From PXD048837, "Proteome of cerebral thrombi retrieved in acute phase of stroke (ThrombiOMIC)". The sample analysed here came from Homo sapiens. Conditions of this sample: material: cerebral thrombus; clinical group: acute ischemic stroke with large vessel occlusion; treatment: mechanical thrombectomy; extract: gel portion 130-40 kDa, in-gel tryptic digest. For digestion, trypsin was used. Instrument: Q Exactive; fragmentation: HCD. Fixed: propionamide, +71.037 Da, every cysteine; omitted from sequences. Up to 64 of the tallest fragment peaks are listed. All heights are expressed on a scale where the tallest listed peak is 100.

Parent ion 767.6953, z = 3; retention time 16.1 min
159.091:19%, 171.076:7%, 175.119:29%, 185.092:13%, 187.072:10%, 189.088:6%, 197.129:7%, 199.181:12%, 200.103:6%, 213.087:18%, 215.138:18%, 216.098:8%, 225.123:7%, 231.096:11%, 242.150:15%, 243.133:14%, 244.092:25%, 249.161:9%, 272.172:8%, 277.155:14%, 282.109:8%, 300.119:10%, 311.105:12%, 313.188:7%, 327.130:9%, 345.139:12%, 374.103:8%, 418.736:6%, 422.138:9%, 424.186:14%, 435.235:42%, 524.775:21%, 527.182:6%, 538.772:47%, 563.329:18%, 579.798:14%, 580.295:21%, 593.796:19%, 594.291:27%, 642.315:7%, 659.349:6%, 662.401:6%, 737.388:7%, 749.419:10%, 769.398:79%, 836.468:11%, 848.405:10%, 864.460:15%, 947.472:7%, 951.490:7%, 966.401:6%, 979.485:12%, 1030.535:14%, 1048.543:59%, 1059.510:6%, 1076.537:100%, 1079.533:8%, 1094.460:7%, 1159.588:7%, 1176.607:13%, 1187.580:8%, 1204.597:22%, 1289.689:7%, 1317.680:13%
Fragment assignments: int. TS-18 at 171.076; y1 at 175.119; int. PD-28 at 185.092; int. GE at 187.072; int. TS at 189.088; int. PD at 213.087; a3 at 216.098; int. ET at 231.096; int. IQ at 242.150; b3 at 244.092; int. YL-28 at 249.161; int. YL at 277.155; int. M[+15.9949]Y at 311.105; b4-18 at 327.130; b4 at 345.139; y3 at 435.235; int. SEM[+15.9949]Y at 527.182; y9^2 at 538.772; y4 at 563.329; y10-18^2 at 593.796; y10-17^2 at 594.291; y11^2 at 659.349; y5 at 662.401; y7 at 864.460; y8 at 979.485; y9-17 at 1059.510; y9 at 1076.537; y10-17 at 1187.580; y10 at 1204.597; y11 at 1317.680
Peptide matches: {"GGETSEM[+15.9949]YLIQPDS[+27.9949]SVKPYR": "likely", "GGETSEM[+15.9949]YLIQPDSS[+27.9949]VKPYR": "unlikely"}
Too few site-determining ions to place the modification firmly.
Protein's organism: Homo sapiens | Neutral mass: 2300.064 Da